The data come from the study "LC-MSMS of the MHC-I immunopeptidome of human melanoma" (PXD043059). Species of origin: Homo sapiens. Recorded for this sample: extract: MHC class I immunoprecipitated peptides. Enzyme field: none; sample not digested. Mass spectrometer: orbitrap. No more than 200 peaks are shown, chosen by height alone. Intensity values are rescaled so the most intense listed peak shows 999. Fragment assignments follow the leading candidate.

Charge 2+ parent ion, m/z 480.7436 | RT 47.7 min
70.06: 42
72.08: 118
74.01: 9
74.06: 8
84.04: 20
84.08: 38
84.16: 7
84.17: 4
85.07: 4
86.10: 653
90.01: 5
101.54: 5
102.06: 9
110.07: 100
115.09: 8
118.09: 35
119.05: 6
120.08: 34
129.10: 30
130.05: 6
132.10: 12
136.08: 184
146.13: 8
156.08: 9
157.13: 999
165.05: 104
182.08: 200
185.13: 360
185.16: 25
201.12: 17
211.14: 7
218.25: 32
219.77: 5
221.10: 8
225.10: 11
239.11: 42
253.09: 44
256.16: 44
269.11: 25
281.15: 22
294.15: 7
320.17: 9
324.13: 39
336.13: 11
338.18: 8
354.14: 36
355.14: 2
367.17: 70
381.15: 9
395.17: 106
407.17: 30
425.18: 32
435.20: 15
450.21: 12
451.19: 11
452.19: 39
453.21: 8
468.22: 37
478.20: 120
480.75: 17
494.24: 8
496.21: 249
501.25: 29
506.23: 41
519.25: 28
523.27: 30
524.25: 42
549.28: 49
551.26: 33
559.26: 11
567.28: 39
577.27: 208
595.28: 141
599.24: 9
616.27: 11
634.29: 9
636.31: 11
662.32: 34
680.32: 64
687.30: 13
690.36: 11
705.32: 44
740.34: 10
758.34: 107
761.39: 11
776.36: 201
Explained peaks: 182.08 -> y1 +Y; 281.15 -> y2 +V; 519.25 -> y4 +HT; 634.29 -> y5 +D; 705.32 -> y6 +A; 776.36 -> y7 +A; 185.13 -> b2 +AL; 256.16 -> b3 +A; 501.25 -> y4-H2O; 616.27 -> y5-H2O; 687.30 -> y6-H2O; 758.34 -> y7-H2O; 662.32 -> b7-H2O; 761.39 -> b8-H2O; 157.13 -> a2; 201.12 -> TV internal; 221.10 -> HT-H2O internal; 225.10 -> DH-CO internal; 239.11 -> HT internal; 253.09 -> DH internal; 324.13 -> ADH internal; 336.13 -> DHT-H2O internal; 354.14 -> DHT internal; 395.17 -> AADH internal; 425.18 -> ADHT internal; 453.21 -> DHTV internal; 72.08 -> V immonium; 74.06 -> T immonium; 86.10 -> L/I immonium; 110.07 -> H immonium; 136.08 -> Y immonium; 355.14 -> DHT internal 13C
Best hit: ALAADHTVY
Est. probability: 99%
Formula: C43H65N11O14
Error: +1.5 ppm
Share of listed intensity explained: 66%
Bond coverage: 6 of 8
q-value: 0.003
Source protein: Quinone oxidoreductase (CRYZ, Q08257)
Protein positions: 107-115
Species: Homo sapiens
Neutral mass: 959.473 Da